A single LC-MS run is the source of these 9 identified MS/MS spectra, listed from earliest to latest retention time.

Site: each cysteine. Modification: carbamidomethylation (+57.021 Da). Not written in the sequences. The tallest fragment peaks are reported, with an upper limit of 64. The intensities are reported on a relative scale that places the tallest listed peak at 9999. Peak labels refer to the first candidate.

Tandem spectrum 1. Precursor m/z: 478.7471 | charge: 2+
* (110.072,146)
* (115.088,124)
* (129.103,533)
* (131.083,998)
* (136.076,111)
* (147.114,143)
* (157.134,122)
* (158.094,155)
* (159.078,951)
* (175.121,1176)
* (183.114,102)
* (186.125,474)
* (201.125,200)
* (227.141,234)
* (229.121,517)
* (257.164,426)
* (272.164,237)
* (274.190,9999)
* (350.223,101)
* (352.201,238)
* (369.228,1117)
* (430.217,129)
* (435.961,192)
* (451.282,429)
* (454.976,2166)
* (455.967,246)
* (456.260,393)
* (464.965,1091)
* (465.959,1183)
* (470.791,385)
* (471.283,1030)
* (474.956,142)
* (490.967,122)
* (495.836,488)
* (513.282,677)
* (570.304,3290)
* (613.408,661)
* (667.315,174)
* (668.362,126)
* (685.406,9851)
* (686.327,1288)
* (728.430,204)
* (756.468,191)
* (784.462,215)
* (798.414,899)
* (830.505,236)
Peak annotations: 175.121 y1 +R | 369.228 y3 +PP | 456.260 y4 +S | 513.282 y5 +G | 570.304 y6 +G | 798.414 y8 +LD | 159.078 b2 +SA | 272.164 b3 +L | 158.094 y1-NH3 | 352.201 y3-NH3 | 667.315 b8-H2O | 131.083 a2
Rank 1: SALDGGSPPR
Est. probability: 99%
Other contenders: -

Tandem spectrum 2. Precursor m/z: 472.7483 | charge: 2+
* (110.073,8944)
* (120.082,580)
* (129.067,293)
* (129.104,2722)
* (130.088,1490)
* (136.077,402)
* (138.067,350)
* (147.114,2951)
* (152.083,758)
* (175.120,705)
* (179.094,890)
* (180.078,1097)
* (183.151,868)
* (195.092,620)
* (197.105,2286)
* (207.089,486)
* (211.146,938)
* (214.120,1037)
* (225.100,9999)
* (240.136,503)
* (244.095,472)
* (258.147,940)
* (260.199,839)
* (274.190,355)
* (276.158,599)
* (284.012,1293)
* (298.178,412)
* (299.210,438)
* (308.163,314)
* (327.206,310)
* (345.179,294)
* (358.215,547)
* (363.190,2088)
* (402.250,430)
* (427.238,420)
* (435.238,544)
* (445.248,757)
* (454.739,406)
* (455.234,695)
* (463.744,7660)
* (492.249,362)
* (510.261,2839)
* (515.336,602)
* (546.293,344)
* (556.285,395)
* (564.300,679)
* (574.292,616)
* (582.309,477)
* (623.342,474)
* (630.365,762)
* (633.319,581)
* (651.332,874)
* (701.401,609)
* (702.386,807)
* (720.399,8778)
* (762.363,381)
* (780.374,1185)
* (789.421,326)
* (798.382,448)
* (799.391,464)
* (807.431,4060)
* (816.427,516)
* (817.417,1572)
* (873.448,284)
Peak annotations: 147.114 y1 +K | 276.158 y2 +E | 363.190 y3 +S | 510.261 y4 +F | 623.342 y5 +I | 720.399 y6 +P | 807.431 y7 +S | 225.100 b2 +HS | 435.238 b4 +PI | 582.309 b5 +F | 798.382 b7 +SE | 129.104 y1-H2O | 130.088 y1-NH3 | 258.147 y2-H2O | 345.179 y3-H2O | 492.249 y4-H2O | 702.386 y6-H2O | 789.421 y7-H2O | 207.089 b2-H2O | 564.300 b5-H2O | 651.332 b6-H2O | 780.374 b7-H2O | 197.105 a2 | 463.744 p-H2O^2 | 183.151 int(PI-CO) | 211.146 int(PI) | 298.178 int(SPI) | 358.215 int(PIF) | 445.248 int(SPIF) | 574.292 int(PIFSE) | 110.073 imm(H) | 120.082 imm(F) | 799.391 b7 iso1
Rank 1: HSPIFSEK
Est. probability: 99%
Other contenders: -

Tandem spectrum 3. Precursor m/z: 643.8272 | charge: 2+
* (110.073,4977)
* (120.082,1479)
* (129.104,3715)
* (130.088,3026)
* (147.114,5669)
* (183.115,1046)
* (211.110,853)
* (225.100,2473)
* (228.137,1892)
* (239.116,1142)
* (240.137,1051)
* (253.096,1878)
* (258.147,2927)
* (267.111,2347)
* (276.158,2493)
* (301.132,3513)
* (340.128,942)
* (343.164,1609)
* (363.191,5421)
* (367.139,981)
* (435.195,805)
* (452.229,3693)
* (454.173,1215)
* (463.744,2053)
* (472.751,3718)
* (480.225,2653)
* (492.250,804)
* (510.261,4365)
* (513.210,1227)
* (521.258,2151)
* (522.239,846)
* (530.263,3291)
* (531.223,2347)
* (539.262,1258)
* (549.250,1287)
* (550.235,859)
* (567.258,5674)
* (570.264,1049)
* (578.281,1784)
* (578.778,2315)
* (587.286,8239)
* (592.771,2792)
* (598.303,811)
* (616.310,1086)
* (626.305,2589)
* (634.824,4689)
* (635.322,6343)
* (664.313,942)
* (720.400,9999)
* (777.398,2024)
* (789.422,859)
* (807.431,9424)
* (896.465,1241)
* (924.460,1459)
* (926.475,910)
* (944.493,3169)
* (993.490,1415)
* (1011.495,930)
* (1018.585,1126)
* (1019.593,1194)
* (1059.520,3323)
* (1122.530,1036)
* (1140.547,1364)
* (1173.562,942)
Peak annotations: 147.114 y1 +K | 276.158 y2 +E | 363.191 y3 +S | 510.261 y4 +F | 720.400 y6 +PI | 807.431 y7 +S | 944.493 y8 +H | 472.751 y8^2 | 1059.520 y9 +D | 530.263 y9^2 | 1173.562 y10 +N | 587.286 y10^2 | 228.137 b2 +IN | 343.164 b3 +D | 480.225 b4 +H | 567.258 b5 +S | 664.313 b6 +P | 777.398 b7 +I | 924.460 b8 +F | 1011.495 b9 +S | 1140.547 b10 +E | 129.104 y1-H2O | 130.088 y1-NH3 | 258.147 y2-H2O | 492.250 y4-H2O | 789.422 y7-H2O | 926.475 y8-H2O | 463.744 y8-H2O^2 | 521.258 y9-H2O^2 | 578.281 y10-H2O^2 | 578.778 y10-NH3^2 | 211.110 b2-NH3 | 549.250 b5-H2O | 550.235 b5-NH3 | 993.490 b9-H2O | 1122.530 b10-H2O | 452.229 a4 | 539.262 a5 | 896.465 a8 | 634.824 p-H2O^2 | 225.100 int(HS) | 253.096 int(DH) | 340.128 int(DHS) | 367.139 int(NDH) | 454.173 int(NDHS) | 110.073 imm(H) | 120.082 imm(F) | 635.322 p-H2O^2 iso1
Rank 1: INDHSPIFSEK
Est. probability: 99%
Other contenders: -

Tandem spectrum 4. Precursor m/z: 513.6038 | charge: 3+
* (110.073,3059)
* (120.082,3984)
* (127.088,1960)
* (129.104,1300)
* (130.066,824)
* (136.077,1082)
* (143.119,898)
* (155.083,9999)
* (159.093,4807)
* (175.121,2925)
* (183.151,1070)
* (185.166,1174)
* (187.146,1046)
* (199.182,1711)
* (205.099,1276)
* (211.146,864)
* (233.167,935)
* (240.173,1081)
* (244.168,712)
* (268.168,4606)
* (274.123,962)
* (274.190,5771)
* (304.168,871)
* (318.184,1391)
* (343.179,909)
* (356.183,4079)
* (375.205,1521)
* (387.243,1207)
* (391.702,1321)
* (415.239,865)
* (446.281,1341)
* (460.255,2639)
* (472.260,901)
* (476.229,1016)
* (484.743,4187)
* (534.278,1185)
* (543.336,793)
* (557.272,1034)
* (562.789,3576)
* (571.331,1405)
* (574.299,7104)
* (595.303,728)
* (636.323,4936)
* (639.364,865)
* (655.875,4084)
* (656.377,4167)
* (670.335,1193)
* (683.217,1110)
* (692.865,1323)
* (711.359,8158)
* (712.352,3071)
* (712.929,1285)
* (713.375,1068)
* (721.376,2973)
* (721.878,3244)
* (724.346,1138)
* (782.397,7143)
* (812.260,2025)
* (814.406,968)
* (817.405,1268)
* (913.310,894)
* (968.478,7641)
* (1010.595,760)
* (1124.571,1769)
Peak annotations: 175.121 y1 +R | 274.190 y2 +V | 460.255 y4 +GE | 574.299 y5 +N | 711.359 y6 +H | 356.183 y6^2 | 782.397 y7 +A | 391.702 y7^2 | 968.478 y8 +W | 484.743 y8^2 | 534.278 y9^2 +V | 1124.571 y10 +G | 562.789 y10^2 | 636.323 y11^2 +F | 692.865 y12^2 +L | 721.376 y13^2 +G | 155.083 b2 +PG | 268.168 b3 +L | 415.239 b4 +F | 472.260 b5 +G | 571.331 b6 +V | 557.272 y5-NH3 | 476.229 y8-NH3^2 | 127.088 a2 | 240.173 a3 | 387.243 a4 | 543.336 a6 | 205.099 int(FG) | 304.168 int(FGV) | 318.184 int(GLF) | 343.179 int(GVW) | 375.205 int(GLFG) | 110.073 imm(H) | 120.082 imm(F) | 159.093 imm(W) | 721.878 y13^2 iso1
Rank 1: PGLFGVWAHNGEVR
Est. probability: 99%
Other contenders: -

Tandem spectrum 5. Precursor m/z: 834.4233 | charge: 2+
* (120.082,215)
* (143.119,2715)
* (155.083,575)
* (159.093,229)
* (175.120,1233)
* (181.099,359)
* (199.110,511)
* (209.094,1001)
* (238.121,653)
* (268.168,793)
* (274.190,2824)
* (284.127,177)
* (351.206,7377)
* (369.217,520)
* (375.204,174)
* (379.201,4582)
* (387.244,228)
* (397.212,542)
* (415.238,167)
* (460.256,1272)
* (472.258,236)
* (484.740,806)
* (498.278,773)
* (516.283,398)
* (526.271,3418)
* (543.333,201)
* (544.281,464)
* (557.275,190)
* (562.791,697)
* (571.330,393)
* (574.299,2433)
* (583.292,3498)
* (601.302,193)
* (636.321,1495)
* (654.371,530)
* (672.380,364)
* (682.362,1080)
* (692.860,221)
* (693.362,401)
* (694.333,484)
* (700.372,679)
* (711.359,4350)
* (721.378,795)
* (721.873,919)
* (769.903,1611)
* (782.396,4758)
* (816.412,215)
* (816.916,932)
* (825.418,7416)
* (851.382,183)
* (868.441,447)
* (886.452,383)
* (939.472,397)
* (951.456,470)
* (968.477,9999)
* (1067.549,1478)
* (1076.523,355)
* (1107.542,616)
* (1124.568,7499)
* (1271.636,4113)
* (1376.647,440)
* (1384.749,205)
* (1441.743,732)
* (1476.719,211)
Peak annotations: 175.120 y1 +R | 274.190 y2 +V | 460.256 y4 +GE | 574.299 y5 +N | 711.359 y6 +H | 782.396 y7 +A | 968.477 y8 +W | 484.740 y8^2 | 1067.549 y9 +V | 1124.568 y10 +G | 562.791 y10^2 | 1271.636 y11 +F | 636.321 y11^2 | 692.860 y12^2 +L | 1441.743 y13 +G | 721.378 y13^2 | 769.903 y14^2 +P | 284.127 b3 +EPG | 397.212 b4 +L | 544.281 b5 +F | 601.302 b6 +G | 700.372 b7 +V | 886.452 b8 +W | 557.275 y5-NH3 | 694.333 y6-NH3 | 951.456 y8-NH3 | 1107.542 y10-NH3 | 209.094 b2-H2O | 379.201 b4-H2O | 526.271 b5-H2O | 583.292 b6-H2O | 682.362 b7-H2O | 868.441 b8-H2O | 939.472 b9-H2O | 1376.647 b13-H2O | 199.110 a2 | 369.217 a4 | 516.283 a5 | 672.380 a7 | 825.418 p-H2O^2 | 155.083 int(PG) | 268.168 int(PGL) | 375.204 int(GLFG) | 415.238 int(PGLF) | 472.258 int(PGLFG) | 571.330 int(PGLFGV) | 120.082 imm(F) | 159.093 imm(W) | 721.873 y13^2 iso1
Rank 1: EPGLFGVWAHNGEVR
Est. probability: 99%
Other contenders: -

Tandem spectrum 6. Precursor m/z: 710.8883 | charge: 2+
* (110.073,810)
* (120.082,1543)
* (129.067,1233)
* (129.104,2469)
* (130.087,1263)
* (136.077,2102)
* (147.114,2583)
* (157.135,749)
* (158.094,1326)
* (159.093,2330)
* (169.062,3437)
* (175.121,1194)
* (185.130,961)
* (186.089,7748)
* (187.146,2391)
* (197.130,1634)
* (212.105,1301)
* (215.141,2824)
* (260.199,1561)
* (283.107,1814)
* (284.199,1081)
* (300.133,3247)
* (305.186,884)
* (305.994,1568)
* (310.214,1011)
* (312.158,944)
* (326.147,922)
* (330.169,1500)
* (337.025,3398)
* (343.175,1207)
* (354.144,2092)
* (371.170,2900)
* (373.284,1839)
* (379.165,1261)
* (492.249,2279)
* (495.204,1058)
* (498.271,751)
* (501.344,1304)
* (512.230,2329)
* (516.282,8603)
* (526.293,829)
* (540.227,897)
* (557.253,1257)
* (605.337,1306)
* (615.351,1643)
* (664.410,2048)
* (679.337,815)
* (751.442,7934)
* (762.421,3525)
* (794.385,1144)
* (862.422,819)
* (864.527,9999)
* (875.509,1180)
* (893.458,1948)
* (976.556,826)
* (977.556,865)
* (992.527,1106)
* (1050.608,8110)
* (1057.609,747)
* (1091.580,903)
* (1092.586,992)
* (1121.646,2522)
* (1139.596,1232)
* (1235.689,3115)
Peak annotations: 147.114 y1 +K | 260.199 y2 +L | 373.284 y3 +L | 501.344 y4 +Q | 664.410 y5 +Y | 751.442 y6 +S | 864.527 y7 +L | 1050.608 y8 +W | 1121.646 y9 +A | 1235.689 y10 +N | 186.089 b2 +GQ | 300.133 b3 +N | 371.170 b4 +A | 557.253 b5 +W | 129.104 y1-H2O | 130.087 y1-NH3 | 169.062 b2-NH3 | 283.107 b3-NH3 | 354.144 b4-NH3 | 540.227 b5-NH3 | 158.094 a2 | 343.175 a4 | 379.165 int(SYQ) | 492.249 int(LSYQ) | 136.077 imm(Y) | 159.093 imm(W)
Rank 1: GQNAWLSYQLLK
Est. probability: 99%
Other contenders: -

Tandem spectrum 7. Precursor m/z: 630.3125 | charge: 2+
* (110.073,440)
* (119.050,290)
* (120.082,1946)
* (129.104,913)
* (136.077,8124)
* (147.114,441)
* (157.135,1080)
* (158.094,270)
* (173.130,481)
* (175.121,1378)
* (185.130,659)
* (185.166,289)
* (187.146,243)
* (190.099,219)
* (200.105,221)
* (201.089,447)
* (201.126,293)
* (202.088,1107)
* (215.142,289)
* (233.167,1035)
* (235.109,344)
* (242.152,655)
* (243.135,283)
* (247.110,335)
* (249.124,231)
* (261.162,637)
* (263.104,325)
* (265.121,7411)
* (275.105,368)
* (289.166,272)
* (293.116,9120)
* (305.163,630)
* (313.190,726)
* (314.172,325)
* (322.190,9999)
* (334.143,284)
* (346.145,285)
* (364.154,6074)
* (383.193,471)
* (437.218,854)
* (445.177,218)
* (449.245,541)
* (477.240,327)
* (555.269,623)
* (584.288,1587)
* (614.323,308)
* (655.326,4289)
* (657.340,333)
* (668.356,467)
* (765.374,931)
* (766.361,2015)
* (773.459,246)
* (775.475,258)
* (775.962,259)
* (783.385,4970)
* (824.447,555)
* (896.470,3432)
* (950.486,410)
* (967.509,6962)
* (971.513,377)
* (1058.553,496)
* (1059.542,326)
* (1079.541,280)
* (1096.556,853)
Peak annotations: 175.121 y1 +R | 322.190 y2 +F | 437.218 y3 +D | 584.288 y4 +F | 655.326 y5 +A | 783.385 y6 +Q | 896.470 y7 +L | 967.509 y8 +A | 1096.556 y9 +E | 293.116 b2 +YE | 364.154 b3 +A | 477.240 b4 +L | 158.094 y1-NH3 | 305.163 y2-NH3 | 765.374 y6-H2O | 766.361 y6-NH3 | 383.193 y6-H2O^2 | 950.486 y8-NH3 | 275.105 b2-H2O | 346.145 b3-H2O | 265.121 a2 | 449.245 a4 | 157.135 int(AL-CO) | 185.130 int(AL) | 200.105 int(QA) | 201.089 int(EA) | 235.109 int(FD-CO) | 242.152 int(LQ) | 263.104 int(FD) | 313.190 int(ALQ) | 314.172 int(EAL) | 334.143 int(AFD) | 120.082 imm(F) | 136.077 imm(Y)
Rank 1: YEALQAFDFR
Est. probability: 99%
Other contenders: -

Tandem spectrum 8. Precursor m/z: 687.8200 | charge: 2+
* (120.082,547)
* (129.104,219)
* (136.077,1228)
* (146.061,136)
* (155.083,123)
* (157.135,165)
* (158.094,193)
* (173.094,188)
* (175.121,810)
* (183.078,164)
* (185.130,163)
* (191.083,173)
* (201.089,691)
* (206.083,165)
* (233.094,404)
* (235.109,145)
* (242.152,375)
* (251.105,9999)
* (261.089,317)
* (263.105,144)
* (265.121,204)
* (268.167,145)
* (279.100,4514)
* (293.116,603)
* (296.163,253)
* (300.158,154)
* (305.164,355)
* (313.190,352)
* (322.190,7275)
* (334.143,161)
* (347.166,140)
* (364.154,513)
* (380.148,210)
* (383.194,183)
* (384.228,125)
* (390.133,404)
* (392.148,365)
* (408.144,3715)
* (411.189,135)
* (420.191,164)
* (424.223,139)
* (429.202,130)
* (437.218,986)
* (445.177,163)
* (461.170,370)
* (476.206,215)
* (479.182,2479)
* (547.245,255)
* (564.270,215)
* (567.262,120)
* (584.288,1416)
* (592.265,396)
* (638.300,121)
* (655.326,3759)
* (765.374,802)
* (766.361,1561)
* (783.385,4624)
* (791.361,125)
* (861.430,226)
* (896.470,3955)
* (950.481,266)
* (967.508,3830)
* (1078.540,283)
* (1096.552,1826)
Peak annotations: 175.121 y1 +R | 322.190 y2 +F | 437.218 y3 +D | 584.288 y4 +F | 655.326 y5 +A | 783.385 y6 +Q | 896.470 y7 +L | 967.508 y8 +A | 1096.552 y9 +E | 279.100 b2 +DY | 408.144 b3 +E | 479.182 b4 +A | 592.265 b5 +L | 791.361 b7 +QA | 158.094 y1-NH3 | 305.164 y2-NH3 | 420.191 y3-NH3 | 567.262 y4-NH3 | 638.300 y5-NH3 | 765.374 y6-H2O | 766.361 y6-NH3 | 383.194 y6-H2O^2 | 950.481 y8-NH3 | 1078.540 y9-H2O | 261.089 b2-H2O | 390.133 b3-H2O | 461.170 b4-H2O | 251.105 a2 | 380.148 a3 | 564.270 a5 | 157.135 int(AL-CO) | 173.094 int(EA-CO) | 183.078 int(EA-H2O) | 185.130 int(AL) | 201.089 int(EA) | 235.109 int(FD-CO) | 242.152 int(LQ) | 263.105 int(FD) | 265.121 int(YE-CO) | 293.116 int(YE) | 313.190 int(ALQ) | 334.143 int(AFD) | 364.154 int(YEA) | 384.228 int(ALQA) | 120.082 imm(F) | 136.077 imm(Y)
Rank 1: DYEALQAFDFR
Est. probability: 90%
Other contenders: -

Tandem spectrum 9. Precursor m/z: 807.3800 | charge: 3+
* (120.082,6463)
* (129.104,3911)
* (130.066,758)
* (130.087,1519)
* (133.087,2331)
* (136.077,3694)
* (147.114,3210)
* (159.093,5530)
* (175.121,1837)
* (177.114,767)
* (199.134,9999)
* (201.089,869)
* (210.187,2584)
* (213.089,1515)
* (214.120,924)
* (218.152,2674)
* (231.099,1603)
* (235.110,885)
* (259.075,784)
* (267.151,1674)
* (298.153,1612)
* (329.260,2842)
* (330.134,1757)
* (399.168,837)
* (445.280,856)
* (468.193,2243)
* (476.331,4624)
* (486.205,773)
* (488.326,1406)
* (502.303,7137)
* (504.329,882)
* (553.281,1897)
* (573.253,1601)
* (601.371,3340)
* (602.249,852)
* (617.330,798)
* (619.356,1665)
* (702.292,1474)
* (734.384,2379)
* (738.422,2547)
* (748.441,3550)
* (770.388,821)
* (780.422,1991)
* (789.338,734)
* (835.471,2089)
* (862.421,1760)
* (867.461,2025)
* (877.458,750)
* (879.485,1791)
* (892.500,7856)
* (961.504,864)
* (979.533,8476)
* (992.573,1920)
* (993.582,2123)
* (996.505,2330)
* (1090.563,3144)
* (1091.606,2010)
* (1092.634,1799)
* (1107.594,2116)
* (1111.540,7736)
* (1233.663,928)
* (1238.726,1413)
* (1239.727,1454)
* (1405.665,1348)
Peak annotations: 147.114 y1 +K | 218.152 y2 +A | 445.280 y4 +NL | 502.303 y5 +G | 601.371 y6 +V | 748.441 y7 +F | 835.471 y8 +S | 892.500 y9 +G | 979.533 y10 +S | 1107.594 y11 +Q | 231.099 b2 +ET | 129.104 y1-H2O | 130.087 y1-NH3 | 961.504 y10-H2O | 1090.563 y11-NH3 | 213.089 b2-H2O | 399.168 b3-H2O | 486.205 b4-H2O | 201.089 int(AE) | 235.110 int(SF) | 330.134 int(AEE) | 120.082 imm(F) | 159.093 imm(W)
Rank 1: ETWSFSVAEEM(+15.99)QSGSFVGNLAK
Est. probability: 99%
Other contenders: -

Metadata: Species: Homo sapiens. The peptide ions were fragmented by HCD.